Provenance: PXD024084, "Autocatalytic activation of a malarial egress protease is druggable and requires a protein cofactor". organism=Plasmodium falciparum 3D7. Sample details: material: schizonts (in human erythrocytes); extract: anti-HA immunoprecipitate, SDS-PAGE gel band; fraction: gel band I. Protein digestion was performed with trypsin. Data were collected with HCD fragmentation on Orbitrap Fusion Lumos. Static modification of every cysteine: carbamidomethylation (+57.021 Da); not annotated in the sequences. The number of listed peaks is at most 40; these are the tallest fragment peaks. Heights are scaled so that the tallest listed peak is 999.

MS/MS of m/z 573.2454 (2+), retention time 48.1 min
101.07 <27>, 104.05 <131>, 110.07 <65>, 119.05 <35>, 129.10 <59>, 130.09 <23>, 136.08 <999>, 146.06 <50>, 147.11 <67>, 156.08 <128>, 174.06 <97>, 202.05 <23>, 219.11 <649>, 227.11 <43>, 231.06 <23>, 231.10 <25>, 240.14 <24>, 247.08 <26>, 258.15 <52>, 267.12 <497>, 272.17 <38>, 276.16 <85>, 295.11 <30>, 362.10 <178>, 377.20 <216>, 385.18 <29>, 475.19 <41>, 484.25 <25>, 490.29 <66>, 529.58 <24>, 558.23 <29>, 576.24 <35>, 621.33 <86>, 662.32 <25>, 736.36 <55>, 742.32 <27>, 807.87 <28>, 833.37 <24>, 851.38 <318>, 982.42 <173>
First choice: YMDDMLTEK
Probability correct: 99%
Modified residues: none
Molecular formula: C48H76N10O18S2
Calculated monoisotopic mass: 1144.4780 Da
Precursor mass error: -1.6 ppm
Explained intensity: 69%
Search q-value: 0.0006
Protein match: Merozoite surface protein MSA180 (PF3D7_1014100, Q8IJQ4)
Residues: 1279-1287
Species: Plasmodium falciparum
Observed mass: 1144.476 Da
Cleavage: one end was not made by the enzyme
Stretches of unproven order: none
Fragment matches: y1 = 147.11, y2 = 276.16, y3 = 377.20, y4 = 490.29, y5 = 621.33, y6 = 736.36, y7 = 851.38, y8 = 982.42, b2 = 295.11, y1-H2O = 129.10, y1-NH3 = 130.09, y2-H2O = 258.15, y7-H2O = 833.37, a2 = 267.12, DD internal = 231.06, TE internal = 231.10, MD internal = 247.08, MDD internal = 362.10, DDML internal = 475.19, imm(M) = 104.05, imm(Y) = 136.08